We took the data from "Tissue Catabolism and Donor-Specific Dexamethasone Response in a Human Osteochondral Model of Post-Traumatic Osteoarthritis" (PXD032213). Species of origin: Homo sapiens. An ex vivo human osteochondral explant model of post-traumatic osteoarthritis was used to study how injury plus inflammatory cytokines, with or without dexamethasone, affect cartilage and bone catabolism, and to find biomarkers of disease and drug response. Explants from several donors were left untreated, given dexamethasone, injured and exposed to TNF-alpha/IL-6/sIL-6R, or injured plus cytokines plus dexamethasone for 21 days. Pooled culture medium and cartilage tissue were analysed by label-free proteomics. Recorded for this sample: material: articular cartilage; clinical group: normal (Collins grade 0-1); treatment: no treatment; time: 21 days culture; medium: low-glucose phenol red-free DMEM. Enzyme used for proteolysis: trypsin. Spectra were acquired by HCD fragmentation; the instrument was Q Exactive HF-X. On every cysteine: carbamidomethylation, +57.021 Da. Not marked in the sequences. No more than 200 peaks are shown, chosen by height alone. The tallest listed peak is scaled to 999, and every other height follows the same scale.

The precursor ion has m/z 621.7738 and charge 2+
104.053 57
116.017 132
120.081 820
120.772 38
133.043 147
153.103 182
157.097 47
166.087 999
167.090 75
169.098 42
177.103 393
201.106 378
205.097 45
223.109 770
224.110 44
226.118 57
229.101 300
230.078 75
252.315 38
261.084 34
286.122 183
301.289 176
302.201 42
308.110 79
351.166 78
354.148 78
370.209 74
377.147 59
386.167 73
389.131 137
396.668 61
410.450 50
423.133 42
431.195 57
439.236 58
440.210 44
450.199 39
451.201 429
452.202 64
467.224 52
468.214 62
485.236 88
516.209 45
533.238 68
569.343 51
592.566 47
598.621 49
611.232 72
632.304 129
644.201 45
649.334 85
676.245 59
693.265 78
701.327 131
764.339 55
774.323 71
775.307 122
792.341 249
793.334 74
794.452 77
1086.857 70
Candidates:
1. VGVNDFCPMGF	high
Mods: only the fixed ones; Molecular formula: C55H79N13O16S2; Precursor error: +9.8 ppm; Intensity explained: 70%; Bond coverage: 8 of 10; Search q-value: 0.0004; Protein's organism: Homo sapiens; Precursor neutral mass: 1241.533 Da; Order taken from the database: V1-G2, V3-N4
Ions assigned: 104.053 [imm M], 120.081 [imm F], 133.043 [imm C(cam)], 157.097 [b2], 166.087 [y1], 167.090 [y1 13C], 201.106 [int. PM-CO], 205.097 [y2-H2O], 223.109 [y2], 224.110 [y2 13C], 229.101 [int. PM], 230.078 [int. ND], 286.122 [int. PMG], 354.148 [y3], 370.209 [b4], 377.147 [int. NDF], 386.167 [int. GVND], 389.131 [int. CPM], 423.133 [int. DFC], 451.201 [y4], 452.202 [y4 13C], 467.224 [b5-H2O], 468.214 [b5-NH3], 485.236 [b5], 611.232 [y5], 632.304 [b6], 764.339 [a7], 774.323 [b7-H2O], 775.307 [b7-NH3], 792.341 [b7]